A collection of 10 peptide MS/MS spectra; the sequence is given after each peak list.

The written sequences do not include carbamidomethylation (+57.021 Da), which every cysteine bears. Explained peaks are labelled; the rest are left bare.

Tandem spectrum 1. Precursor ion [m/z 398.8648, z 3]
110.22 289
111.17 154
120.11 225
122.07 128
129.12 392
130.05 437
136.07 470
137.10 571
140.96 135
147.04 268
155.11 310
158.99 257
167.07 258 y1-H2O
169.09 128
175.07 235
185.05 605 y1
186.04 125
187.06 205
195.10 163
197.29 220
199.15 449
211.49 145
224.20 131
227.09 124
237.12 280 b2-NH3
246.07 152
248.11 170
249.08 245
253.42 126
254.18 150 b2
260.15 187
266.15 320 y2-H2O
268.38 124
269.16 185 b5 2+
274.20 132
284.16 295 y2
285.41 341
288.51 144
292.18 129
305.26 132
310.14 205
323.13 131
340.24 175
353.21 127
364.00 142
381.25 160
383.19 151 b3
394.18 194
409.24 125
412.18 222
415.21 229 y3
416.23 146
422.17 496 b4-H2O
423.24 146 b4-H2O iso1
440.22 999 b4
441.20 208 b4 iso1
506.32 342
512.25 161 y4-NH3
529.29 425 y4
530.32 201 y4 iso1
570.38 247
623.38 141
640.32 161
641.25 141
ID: SR[Label:13C(6)15N(4)]EGPENMVR[Label:13C(6)15N(4)], probability 0.99
Modified residues: a heavy SILAC label on R2 and a heavy SILAC label on R10; Formula: C34[13C]12H79N9[15N]8O17S; Bonds covered: 8 of 9; Measured neutral mass: 1193.573 Da; Order taken from the database: S1-R2

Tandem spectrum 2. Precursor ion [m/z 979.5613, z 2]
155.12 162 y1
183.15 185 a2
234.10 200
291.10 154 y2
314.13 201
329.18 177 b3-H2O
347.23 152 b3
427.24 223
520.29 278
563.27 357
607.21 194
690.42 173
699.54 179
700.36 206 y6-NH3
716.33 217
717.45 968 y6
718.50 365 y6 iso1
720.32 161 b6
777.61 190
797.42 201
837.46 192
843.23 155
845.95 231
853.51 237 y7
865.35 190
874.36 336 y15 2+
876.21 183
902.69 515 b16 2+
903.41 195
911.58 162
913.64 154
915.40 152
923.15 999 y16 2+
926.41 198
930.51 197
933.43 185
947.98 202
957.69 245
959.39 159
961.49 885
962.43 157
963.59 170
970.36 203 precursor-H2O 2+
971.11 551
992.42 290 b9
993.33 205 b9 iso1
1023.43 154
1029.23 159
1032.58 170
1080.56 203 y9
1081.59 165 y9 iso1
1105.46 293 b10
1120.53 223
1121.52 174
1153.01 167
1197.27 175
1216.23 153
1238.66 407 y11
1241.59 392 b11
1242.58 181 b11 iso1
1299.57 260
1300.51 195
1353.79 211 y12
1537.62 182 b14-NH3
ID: LPK[Label:13C(6)15N(2)]EEDSANLK[Label:13C(6)15N(2)]PSELK[Label:13C(6)15N(2)]K[Label:13C(6)15N(2)], probability 0.99
Modified residues: a heavy SILAC label on K3, a heavy SILAC label on K11, a heavy SILAC label on K16 and a heavy SILAC label on K17; Formula: C60[13C]24H144N14[15N]8O29; Bonds covered: 11 of 16; Measured neutral mass: 1957.108 Da; Order taken from the database: S7-A8, P12-L15

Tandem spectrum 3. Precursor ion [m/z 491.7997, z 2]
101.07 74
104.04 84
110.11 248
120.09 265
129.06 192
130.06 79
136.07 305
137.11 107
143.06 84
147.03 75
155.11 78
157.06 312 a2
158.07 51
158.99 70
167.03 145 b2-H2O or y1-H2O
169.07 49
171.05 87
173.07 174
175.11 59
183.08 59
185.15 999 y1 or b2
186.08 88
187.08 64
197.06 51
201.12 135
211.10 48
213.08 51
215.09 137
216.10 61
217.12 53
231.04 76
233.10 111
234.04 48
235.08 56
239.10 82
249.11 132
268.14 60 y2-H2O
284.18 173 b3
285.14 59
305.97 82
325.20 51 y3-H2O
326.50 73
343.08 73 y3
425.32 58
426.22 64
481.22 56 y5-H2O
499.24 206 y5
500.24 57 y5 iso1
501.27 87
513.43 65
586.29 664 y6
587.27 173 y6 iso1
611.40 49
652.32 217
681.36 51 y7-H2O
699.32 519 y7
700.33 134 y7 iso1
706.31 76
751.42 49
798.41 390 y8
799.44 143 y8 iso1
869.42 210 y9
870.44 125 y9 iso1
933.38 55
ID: IAVISGVGTR[Label:13C(6)15N(4)], probability 0.99
Modified residues: a heavy SILAC label on R10; Formula: C36[13C]6H77N9[15N]4O13; Bonds covered: 6 of 9; Measured neutral mass: 981.585 Da; Order taken from the database: G6-V7, G8-R10

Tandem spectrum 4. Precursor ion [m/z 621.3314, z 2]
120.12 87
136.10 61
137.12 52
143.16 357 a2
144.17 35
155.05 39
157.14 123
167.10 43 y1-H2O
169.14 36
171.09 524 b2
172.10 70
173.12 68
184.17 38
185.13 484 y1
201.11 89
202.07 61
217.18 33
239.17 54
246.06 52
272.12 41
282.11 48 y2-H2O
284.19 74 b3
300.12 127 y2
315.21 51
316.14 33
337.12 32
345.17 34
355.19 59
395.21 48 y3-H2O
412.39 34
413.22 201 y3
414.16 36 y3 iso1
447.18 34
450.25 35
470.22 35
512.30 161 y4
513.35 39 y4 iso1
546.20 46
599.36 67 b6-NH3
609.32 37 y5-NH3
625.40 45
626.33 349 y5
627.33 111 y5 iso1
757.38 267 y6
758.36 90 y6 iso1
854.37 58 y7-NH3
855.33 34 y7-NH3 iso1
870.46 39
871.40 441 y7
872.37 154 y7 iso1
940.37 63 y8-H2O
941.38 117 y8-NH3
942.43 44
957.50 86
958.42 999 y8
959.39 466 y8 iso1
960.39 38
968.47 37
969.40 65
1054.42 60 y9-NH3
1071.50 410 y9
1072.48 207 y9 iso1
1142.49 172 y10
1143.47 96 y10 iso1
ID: VALSNMNVIDR[Label:13C(6)15N(4)], probability 0.99
Modified residues: a heavy SILAC label on R11; Formula: C45[13C]6H90N12[15N]4O17S; Bonds covered: 10 of 10; Measured neutral mass: 1240.648 Da; Order taken from the database: none

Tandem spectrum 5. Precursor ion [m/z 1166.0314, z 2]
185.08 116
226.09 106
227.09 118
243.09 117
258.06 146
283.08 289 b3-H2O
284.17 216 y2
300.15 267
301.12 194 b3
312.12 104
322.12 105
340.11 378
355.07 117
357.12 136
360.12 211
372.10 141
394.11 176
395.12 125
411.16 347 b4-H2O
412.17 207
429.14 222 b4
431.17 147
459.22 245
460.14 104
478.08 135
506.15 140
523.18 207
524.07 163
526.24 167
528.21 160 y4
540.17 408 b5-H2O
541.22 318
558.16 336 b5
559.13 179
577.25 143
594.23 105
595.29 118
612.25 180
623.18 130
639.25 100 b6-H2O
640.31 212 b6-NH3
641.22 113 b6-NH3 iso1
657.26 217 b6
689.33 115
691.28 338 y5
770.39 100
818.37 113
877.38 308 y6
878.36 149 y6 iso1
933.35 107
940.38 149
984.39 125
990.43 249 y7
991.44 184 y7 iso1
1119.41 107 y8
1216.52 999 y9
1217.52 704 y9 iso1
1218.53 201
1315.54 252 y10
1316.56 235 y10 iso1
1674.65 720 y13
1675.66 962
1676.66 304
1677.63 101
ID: EGNQEVPFDVPELWYEDEK[Label:13C(6)15N(2)], probability 0.99
Modified residues: a heavy SILAC label on K19; Formula: C99[13C]6H147N21[15N]2O37; Bonds covered: 12 of 18; Measured neutral mass: 2330.048 Da; Order taken from the database: E1-N3, P7-D9, E16-D17, E18-K19

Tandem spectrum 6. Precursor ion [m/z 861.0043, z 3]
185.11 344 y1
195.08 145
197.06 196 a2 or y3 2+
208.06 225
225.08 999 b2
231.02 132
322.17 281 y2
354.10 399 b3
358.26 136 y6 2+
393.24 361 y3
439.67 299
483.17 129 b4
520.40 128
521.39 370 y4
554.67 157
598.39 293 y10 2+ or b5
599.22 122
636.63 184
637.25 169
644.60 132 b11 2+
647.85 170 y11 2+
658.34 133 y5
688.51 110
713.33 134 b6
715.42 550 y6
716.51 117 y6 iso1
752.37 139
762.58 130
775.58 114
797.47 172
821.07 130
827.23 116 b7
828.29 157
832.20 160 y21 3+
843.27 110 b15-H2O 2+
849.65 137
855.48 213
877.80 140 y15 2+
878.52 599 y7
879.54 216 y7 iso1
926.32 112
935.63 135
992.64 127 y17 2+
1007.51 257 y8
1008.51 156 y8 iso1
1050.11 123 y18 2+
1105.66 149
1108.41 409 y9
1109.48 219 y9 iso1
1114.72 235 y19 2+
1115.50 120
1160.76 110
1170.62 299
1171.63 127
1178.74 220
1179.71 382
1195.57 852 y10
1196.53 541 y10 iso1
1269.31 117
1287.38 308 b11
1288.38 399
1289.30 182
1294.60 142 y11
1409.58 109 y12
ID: SHEEDDNDDDDVSTEYGHQAHR[Label:13C(6)15N(4)], probability 0.99
Modified residues: a heavy SILAC label on R22; Formula: C95[13C]6H143N29[15N]4O47; Bonds covered: 19 of 21; Measured neutral mass: 2579.991 Da; Order taken from the database: none

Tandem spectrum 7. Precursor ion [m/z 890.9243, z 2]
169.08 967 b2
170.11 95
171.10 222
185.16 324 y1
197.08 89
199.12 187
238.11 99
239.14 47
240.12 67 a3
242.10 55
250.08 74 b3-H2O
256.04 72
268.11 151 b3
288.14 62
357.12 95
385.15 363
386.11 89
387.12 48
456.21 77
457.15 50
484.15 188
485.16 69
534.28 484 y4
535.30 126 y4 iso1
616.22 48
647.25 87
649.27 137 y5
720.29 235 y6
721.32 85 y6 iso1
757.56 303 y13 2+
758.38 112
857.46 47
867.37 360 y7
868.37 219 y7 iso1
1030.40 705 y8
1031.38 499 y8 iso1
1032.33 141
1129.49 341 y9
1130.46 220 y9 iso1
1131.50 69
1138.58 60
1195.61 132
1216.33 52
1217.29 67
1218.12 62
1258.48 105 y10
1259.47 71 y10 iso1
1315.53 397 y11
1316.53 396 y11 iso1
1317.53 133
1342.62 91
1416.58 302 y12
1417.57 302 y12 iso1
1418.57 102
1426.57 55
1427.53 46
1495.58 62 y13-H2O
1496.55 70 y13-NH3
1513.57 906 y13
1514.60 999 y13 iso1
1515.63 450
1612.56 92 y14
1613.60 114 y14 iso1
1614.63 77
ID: APVPTGEVYFADSFDR[Label:13C(6)15N(4)], probability 0.99
Modified residues: a heavy SILAC label on R16; Formula: C75[13C]6H115N15[15N]4O26; Bonds covered: 12 of 15; Measured neutral mass: 1779.834 Da; Order taken from the database: A1-P2, S13-D15

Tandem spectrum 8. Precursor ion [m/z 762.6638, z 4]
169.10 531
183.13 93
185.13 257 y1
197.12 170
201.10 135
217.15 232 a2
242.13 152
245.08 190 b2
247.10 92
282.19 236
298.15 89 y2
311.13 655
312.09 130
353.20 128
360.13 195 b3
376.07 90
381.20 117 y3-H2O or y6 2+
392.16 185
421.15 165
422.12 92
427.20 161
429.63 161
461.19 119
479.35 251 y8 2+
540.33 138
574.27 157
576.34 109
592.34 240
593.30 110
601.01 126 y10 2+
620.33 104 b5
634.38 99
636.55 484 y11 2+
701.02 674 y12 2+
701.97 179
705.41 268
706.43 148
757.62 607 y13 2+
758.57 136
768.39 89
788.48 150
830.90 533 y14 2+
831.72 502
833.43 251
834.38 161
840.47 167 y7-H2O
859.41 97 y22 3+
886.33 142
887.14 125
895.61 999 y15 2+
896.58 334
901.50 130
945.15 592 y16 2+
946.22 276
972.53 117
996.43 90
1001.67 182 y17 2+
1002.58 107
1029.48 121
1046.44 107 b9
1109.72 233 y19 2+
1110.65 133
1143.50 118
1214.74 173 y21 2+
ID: LMDLFPLSELVEFLEANEVPR[Label:13C(6)15N(4)]PVTLR[Label:13C(6)15N(4)], probability 0.99
Modified residues: a heavy SILAC label on R21 and a heavy SILAC label on R26; Formula: C127[13C]12H223N25[15N]8O40S; Bonds covered: 16 of 25; Measured neutral mass: 3046.626 Da; Order taken from the database: L1-M2, P6-L7, S8-E9, N17-E18, V19-T24

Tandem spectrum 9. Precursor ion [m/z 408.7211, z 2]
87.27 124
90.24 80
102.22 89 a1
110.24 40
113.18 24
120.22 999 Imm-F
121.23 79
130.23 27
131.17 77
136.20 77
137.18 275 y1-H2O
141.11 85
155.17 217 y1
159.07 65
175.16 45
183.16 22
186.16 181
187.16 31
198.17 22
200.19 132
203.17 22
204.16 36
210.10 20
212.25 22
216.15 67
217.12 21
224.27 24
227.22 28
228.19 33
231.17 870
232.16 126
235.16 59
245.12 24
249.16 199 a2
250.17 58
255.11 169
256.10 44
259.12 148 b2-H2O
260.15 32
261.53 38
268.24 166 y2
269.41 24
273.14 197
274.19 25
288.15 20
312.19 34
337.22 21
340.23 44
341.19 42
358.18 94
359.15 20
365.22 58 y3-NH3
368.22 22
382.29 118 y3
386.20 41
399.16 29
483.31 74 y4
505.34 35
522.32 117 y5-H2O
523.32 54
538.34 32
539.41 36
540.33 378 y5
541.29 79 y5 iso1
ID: EFGTNIK[Label:13C(6)15N(2)], probability 0.99
Modified residues: a heavy SILAC label on K7; Formula: C30[13C]6H57N7[15N]2O12; Bonds covered: 5 of 6; Measured neutral mass: 815.428 Da; Order taken from the database: E1-F2

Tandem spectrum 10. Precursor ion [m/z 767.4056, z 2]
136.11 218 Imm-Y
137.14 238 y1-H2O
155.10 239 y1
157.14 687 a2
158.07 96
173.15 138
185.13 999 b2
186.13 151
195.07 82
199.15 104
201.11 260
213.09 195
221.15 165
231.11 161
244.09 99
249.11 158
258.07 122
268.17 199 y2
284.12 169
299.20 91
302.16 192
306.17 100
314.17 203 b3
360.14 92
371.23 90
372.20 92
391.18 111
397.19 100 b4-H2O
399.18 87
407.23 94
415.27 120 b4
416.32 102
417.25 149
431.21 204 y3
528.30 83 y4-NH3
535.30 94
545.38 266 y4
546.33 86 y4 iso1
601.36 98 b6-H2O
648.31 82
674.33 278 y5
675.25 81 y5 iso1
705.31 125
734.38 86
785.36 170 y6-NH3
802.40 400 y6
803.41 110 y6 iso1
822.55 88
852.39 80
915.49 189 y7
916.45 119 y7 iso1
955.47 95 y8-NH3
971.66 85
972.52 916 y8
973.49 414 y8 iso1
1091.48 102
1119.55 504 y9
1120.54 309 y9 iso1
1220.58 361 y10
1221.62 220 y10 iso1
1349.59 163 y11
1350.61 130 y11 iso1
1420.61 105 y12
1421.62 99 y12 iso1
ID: IAETFGLQENYIK[Label:13C(6)15N(2)], probability 0.99
Modified residues: a heavy SILAC label on K13; Formula: C64[13C]6H108N14[15N]2O22; Bonds covered: 12 of 12; Measured neutral mass: 1532.797 Da; Order taken from the database: none

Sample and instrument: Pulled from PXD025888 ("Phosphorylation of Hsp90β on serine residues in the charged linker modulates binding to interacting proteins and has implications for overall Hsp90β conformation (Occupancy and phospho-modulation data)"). The biological source of the sample is Homo sapiens. The instrument was Orbitrap Fusion. Expect fragment mass errors of up to 0.5 m/z.